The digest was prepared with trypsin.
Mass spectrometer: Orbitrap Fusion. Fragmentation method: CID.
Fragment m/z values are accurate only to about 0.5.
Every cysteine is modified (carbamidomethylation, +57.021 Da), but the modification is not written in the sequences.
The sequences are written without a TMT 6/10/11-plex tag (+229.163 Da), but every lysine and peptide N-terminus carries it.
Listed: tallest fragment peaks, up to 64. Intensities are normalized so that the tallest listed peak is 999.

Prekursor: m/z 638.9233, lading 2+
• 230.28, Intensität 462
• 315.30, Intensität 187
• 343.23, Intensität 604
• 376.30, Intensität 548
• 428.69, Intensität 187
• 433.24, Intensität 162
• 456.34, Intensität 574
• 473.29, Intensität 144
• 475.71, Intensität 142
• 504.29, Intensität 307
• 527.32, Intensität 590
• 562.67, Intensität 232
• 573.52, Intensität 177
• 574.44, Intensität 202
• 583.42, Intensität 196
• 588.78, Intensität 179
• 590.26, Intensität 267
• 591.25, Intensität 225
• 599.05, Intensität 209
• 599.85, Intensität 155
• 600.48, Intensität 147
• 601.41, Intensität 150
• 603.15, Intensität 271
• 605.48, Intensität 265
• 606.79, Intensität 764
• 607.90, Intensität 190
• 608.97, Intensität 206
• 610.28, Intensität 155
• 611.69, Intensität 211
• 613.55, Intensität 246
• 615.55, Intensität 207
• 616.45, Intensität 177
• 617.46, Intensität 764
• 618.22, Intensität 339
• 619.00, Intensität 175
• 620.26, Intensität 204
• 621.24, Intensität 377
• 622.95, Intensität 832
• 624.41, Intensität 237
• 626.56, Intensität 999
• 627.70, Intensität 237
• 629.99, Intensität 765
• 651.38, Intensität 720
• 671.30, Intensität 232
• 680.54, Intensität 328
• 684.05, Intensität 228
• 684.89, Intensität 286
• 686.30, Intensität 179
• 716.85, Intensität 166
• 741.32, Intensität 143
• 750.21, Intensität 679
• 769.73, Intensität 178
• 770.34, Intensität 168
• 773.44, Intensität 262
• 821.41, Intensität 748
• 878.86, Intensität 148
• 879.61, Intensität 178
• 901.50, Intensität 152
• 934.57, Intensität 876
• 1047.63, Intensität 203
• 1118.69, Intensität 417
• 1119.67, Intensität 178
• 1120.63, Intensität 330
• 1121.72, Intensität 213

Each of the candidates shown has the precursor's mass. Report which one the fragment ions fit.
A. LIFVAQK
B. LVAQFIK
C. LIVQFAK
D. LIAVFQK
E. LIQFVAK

(D)
Compare the matched b and y ions: 9 for A, 4 for B, 6 for C, 12 for D and 6 for E.

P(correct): 99%
Peak identities: a1+ at 315.30, b1+ at 343.23, y1+ at 376.30, b2+ at 456.34, y2+ at 504.29, b3+ at 527.32, b4+ at 626.56, b4+ 13C at 627.70, prec-H2O++ at 629.99, y3+ at 651.38, b5+ at 773.44, y5+ at 821.41, b6+ at 901.50, y6+ at 934.57